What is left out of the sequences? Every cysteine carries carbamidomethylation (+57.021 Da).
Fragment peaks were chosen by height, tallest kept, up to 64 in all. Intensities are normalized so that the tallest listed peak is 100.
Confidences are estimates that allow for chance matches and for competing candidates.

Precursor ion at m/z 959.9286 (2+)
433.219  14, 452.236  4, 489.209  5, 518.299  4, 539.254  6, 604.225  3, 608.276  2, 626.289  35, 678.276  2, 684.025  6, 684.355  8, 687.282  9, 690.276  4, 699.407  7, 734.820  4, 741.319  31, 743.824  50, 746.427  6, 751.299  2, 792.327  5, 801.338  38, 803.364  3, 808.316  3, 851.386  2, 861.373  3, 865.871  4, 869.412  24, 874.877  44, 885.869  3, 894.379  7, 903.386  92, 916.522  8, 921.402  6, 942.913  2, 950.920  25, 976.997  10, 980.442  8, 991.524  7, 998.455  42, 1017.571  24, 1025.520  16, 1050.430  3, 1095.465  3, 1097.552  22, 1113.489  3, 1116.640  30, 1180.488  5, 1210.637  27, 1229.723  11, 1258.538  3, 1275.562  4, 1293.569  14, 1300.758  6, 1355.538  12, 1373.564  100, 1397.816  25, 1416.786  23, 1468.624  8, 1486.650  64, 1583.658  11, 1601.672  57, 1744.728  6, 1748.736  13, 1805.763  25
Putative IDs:
1) IGFDLD[Dehydrated]YDEKDSSYNR, probability 0.65
2) IGFDLDYD[Dehydrated]EKDSSYNR, probability 0.25
The site of the modification is ambiguous.
Assigned peaks under the best match: 539.254 y4; 626.289 y5; 741.319 y6; 869.412 y7; 998.455 y8; 1113.489 y9; 1373.564 y11; 687.282 y11 2+; 1486.650 y12; 743.824 y12 2+; 1601.672 y13; 801.338 y13 2+; 1748.736 y14; 874.877 y14 2+; 1805.763 y15; 903.386 y15 2+; 921.402 b8; 1050.430 b9; 1293.569 b11; 1744.728 b15; 608.276 y5-H2O; 980.442 y8-H2O; 1095.465 y9-H2O; 1258.538 y10-H2O; 1355.538 y11-H2O; 678.276 y11-H2O 2+; 1468.624 y12-H2O; 734.820 y12-H2O 2+; 1583.658 y13-H2O; 792.327 y13-H2O 2+; 865.871 y14-H2O 2+; 894.379 y15-H2O 2+; 1275.562 b11-H2O; 950.920 p-H2O 2+

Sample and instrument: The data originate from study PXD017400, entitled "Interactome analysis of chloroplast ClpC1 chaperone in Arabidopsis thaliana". The sample material stems from Arabidopsis thaliana. Experimental condition: material: rosette leaf, StrepTactin affinity eluate. The peptides come from proteins digested with trypsin. Tandem mass spectra were obtained on Q Exactive.